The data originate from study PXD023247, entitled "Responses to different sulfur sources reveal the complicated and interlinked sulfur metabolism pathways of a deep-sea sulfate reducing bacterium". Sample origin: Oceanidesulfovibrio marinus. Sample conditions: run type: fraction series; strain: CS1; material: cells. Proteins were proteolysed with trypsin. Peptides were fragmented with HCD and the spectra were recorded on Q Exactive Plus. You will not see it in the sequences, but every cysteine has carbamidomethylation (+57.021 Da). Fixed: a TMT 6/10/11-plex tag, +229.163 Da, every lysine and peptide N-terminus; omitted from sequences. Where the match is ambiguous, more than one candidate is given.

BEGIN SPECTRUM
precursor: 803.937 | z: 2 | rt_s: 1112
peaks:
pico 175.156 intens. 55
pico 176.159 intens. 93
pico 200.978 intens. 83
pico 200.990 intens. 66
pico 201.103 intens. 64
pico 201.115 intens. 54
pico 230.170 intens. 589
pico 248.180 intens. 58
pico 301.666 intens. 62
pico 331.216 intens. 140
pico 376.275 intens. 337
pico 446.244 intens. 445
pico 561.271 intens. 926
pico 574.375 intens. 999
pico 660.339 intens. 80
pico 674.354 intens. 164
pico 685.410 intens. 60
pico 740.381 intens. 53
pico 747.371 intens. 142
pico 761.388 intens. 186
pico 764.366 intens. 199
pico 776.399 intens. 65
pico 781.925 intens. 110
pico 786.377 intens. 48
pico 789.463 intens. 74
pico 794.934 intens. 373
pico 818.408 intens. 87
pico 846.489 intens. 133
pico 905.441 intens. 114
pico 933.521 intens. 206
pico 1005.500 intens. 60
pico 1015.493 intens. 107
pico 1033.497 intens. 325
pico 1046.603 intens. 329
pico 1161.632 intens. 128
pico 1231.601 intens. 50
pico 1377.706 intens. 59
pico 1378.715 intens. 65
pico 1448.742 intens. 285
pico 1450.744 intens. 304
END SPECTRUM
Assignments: y1 = 376.28, y3 = 574.38, y5 = 789.46, y6 = 846.49, y7 = 933.52, y8 = 1046.60, y9 = 1161.63, b1 = 331.22, b2 = 446.24, b3 = 561.27, b4 = 674.35, b5 = 761.39, b6 = 818.41, b7 = 905.44, b8 = 1033.50, b10 = 1231.60, y4-NH3 = 685.41, b8-H2O = 1015.49, a8 = 1005.50, p-H2O^2 = 794.93, intact tag = 230.17
Candidate peptides:
#1 TDDLSGSQPTK (confidence 0.99)
Formula: C62[13C]8H117N15[15N]2O25
Monoisotopic mass: 1605.8616 Da
Intensity explained: 75%
Bonds covered: 9 of 10
Order not shown by the fragments: P9-T10